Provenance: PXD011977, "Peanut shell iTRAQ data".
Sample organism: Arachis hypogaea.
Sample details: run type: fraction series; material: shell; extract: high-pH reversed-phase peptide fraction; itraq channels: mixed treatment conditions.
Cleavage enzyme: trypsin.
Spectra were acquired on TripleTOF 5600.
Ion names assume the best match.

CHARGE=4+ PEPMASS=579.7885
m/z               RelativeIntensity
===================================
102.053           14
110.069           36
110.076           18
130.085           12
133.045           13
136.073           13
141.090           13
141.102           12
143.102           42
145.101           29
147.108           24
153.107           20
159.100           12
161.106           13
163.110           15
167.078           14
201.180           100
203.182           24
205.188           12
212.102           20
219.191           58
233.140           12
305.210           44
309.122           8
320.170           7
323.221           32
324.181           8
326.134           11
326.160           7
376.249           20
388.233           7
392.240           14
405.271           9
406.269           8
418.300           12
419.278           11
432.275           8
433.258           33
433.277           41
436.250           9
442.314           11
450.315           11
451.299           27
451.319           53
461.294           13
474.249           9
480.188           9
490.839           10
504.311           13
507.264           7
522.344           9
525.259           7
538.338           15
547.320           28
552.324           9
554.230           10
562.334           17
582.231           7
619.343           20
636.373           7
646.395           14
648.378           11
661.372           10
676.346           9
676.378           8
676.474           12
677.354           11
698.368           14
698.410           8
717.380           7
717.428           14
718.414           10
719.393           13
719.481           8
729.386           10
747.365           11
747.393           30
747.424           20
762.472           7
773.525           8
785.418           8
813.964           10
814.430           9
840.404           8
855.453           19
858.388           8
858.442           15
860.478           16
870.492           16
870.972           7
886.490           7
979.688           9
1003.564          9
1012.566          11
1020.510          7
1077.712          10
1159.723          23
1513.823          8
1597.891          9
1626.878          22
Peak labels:
y1: 451.32
whole tag: 305.21
b1: 433.28
b5: 747.39
b3: 619.34
b6: 860.48
y3: 698.37
imm. C(cam): 133.05
b2: 504.31
b5-H2O: 729.39
a1: 405.27
b4: 676.35
y4-H2O: 840.40
b7: 1020.51
Best match: [+304.2054]-QADGALC[+57.0215]PNNLC[+57.0215]C[+57.0215]SK[+304.2054]
Match confidence: 0.90
Modified residues: an iTRAQ 8-plex tag on the N-terminus, carbamidomethylation on C7, carbamidomethylation on C12, carbamidomethylation on C13 and an iTRAQ 8-plex tag on K15
Share of listed intensity explained: 18%
Cleavages seen: 9 of 14
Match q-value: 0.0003
Source protein: chitinase (Ahy_A07g034409, A0A445CBT7)
Protein's organism: Arachis hypogaea
Residues whose order the peaks leave open: P8-C12, C13-S14